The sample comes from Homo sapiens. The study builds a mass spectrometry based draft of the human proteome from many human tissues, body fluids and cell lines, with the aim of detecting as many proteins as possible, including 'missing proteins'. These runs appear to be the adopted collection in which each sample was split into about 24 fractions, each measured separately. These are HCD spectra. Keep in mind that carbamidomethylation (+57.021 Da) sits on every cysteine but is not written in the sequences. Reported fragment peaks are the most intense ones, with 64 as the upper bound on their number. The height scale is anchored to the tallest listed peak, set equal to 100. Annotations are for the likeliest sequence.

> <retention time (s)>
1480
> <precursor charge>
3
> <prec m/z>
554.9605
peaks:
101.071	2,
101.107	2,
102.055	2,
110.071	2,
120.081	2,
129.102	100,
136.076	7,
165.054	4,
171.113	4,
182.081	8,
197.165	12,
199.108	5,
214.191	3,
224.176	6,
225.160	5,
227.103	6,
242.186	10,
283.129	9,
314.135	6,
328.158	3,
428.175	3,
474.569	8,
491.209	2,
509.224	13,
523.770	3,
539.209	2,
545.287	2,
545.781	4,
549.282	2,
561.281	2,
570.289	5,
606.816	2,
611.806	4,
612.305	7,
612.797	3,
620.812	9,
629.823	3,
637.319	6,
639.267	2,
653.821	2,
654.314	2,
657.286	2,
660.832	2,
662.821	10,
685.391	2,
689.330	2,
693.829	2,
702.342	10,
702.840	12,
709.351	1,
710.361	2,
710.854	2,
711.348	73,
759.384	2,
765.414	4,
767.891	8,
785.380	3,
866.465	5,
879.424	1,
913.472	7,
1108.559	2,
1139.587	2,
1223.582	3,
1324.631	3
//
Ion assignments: y12++ (711.348) | y4+ (509.224) | y12-NH3++ (702.840) | y12-H2O++ (702.342) | y11++ (662.821) | b2+ (242.186) | y2+ (283.129) | y13++ (767.891) | y1+ (182.081) | y12+++ (474.569) | y10++ (612.305) | immonium Y (136.076) | b2-H2O+ (224.176) | y5+ (637.319) | PE internal (227.103) | PTD internal (314.135) | y7+ (866.465) | PT internal (199.108) | b2-NH3+ (225.160) | PT-CO internal (171.113) | y6+ (765.414) | y9-H2O++ (545.781) | y11+ (1324.631) | PTDN internal (428.175) | y10+ (1223.582) | a2+ (214.191) | y13-NH3++ (759.384) | prec-NH3+++ (549.282) | y11-NH3++ (654.314) | immonium Q (101.071) | y4-H2O+ (491.209) | y11-H2O++ (653.821) | y9+ (1108.559) | a1+ (101.107) | PTDNQT internal (657.286) | immonium E (102.055)
Putative peptide: KLPTDNQTKKPETY
Certainty: 0.99
Mods: none | Molecular formula: C73H119N19O25 | Monoisotopic mass: 1661.8625 Da | Precursor error: -1.7 ppm | Share of listed intensity explained: 58% | Cleavages seen: 11 of 13 | Observed mass: 1661.860 Da